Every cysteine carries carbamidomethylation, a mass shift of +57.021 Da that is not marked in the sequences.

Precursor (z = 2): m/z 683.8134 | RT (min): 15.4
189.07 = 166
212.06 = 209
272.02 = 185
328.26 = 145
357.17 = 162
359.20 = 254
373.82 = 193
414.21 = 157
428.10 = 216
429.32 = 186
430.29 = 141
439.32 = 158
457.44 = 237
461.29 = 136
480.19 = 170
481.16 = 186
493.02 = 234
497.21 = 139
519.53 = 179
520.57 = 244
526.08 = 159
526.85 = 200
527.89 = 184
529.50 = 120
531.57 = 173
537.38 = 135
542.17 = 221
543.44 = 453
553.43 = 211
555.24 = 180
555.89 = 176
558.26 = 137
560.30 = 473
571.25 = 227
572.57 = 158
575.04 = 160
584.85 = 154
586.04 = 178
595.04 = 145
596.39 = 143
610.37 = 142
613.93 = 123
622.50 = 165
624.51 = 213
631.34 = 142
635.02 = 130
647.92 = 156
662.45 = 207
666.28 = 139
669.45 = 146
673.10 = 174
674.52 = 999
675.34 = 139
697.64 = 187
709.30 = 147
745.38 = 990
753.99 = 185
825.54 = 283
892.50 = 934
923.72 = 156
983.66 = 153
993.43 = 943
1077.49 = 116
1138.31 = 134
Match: TSGQTFANSNSSR[Label:13C(6)15N(4)] [secure, 99%]
Mods: a heavy SILAC label on R13; Share of listed intensity explained: 37%; From protein: Kinesin-like protein KIF2C (KIF2C, Q99661); Location: 457-469; Neutral mass: 1365.612 Da
Fragment assignments: y2 = 272.02, y3 = 359.20, y5 = 560.30, y6 = 674.52, y7 = 745.38, y8 = 892.50, y9 = 993.43, y9++ = 497.21, b2 = 189.07, b6 = 622.50, b4-NH3 = 357.17, b11-H2O = 1077.49

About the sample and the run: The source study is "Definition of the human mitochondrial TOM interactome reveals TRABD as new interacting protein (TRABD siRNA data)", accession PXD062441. This one is from Homo sapiens. Recorded for this sample: strain: HEK293 Flp-In T-REx; material: whole cell lysate; medium: SILAC DMEM high glucose with 10% dialyzed FBS; time: 72 h after siRNA transfection; silac mix: TRABD siRNA versus non-targeting siRNA. Peptides were produced with trypsin as the protease. How were the spectra acquired? On Orbitrap Ascend, using HCD. The fragment scans are low resolution (about ±0.5 m/z).